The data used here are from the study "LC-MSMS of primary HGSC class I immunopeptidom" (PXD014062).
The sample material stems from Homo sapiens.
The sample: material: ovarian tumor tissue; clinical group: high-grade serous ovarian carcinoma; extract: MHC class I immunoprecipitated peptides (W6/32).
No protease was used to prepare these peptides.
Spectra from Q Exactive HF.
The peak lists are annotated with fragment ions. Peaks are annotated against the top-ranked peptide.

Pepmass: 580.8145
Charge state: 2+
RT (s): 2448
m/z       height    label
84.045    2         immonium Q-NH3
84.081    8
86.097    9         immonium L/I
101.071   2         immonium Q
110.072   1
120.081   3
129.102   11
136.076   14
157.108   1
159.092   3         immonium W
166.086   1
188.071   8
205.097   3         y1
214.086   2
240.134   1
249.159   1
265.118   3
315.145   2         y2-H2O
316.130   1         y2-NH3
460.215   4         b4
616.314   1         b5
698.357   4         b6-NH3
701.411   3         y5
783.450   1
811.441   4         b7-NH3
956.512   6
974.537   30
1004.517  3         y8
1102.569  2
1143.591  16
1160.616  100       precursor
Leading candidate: RSTDRVLQW
Probability correct: 0.99
Formula: C50H81N17O15 | Calculated mass: 1159.6098 Da | Bonds covered: 4 of 8 | Protein: Kelch domain-containing protein 2 (KLHDC2, Q9Y2U9) | Organism: Homo sapiens | Measured neutral mass: 1159.614 Da | Residues whose order the peaks leave open: S2-D4, V6-Q8